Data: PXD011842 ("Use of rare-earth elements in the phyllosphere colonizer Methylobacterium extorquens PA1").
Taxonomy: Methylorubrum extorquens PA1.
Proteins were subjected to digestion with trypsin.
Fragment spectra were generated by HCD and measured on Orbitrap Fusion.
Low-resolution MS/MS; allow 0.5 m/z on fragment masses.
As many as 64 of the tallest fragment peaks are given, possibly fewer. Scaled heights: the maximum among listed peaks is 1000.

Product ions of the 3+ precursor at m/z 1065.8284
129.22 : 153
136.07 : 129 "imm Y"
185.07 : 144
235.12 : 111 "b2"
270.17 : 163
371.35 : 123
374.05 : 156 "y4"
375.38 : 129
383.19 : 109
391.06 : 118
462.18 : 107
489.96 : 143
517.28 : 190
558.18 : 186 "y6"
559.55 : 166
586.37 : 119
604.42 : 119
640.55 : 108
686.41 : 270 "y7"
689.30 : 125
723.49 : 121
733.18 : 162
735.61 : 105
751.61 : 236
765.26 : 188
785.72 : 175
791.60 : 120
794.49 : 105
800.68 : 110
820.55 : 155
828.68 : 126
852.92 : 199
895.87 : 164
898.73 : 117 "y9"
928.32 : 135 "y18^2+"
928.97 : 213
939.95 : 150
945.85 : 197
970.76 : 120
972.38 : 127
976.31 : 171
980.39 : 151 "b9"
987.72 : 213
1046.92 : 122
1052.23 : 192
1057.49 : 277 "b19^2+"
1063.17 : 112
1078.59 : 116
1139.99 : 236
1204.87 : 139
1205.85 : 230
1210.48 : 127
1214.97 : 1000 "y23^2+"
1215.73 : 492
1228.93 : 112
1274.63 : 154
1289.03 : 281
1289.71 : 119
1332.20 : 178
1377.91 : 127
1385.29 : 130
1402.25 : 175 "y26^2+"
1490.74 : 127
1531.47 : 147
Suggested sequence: AYGTNNFPDC[+57.0215]SNMC[+57.0215]HEASGIALVQAIGIGK
Assignment confidence: 90%
PTMs: carbamidomethylation on C10 and carbamidomethylation on C14
Molecular formula: C135H211N39O45S3
Calculated monoisotopic mass: 3194.4583 Da
Measured neutral mass: 3194.463 Da
Residues whose order the peaks leave open: A1-Y2, G3-T4, N5-F7, P8-D9, C10-N12, M13-G19, I20-A21, L22-V23, A25-I26, G27-K30